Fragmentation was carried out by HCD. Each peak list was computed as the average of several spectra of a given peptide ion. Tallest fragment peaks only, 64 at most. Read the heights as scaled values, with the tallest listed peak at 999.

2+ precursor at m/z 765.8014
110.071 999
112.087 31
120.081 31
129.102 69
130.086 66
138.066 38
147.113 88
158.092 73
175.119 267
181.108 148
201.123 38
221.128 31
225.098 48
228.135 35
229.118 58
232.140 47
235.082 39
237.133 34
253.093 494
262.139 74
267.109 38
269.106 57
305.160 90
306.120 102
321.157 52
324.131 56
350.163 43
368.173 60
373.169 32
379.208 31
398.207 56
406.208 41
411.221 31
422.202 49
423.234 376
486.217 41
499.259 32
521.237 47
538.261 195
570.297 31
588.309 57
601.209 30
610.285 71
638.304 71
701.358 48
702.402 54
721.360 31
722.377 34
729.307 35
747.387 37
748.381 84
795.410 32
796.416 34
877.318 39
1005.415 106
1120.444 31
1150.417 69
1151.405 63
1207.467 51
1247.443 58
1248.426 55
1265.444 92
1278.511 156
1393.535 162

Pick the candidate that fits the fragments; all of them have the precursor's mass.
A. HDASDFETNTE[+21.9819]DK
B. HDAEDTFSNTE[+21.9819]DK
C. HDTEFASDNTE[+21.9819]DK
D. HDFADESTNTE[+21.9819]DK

The answer is HDASDFETNTE[+21.9819]DK, option A.

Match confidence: 0.99
Ions assigned: y(1)+ 147.113 | y(2)+ 262.139 | y(6)+ 729.307 | y(8)+ 1005.415 | y(9)+ 1120.444 | y(10)+ 1207.467 | y(11)+ 1278.511 | y(12)+ 1393.535 | b(2)+ 253.093 | b(3)+ 324.131 | y(1)-H2O+ 129.102 | y(1)-NH3+ 130.086 | b(2)-H2O+ 235.082 | b(3)-H2O+ 306.120 | a(2)+ 225.098 | immonium H 110.071 | immonium F 120.081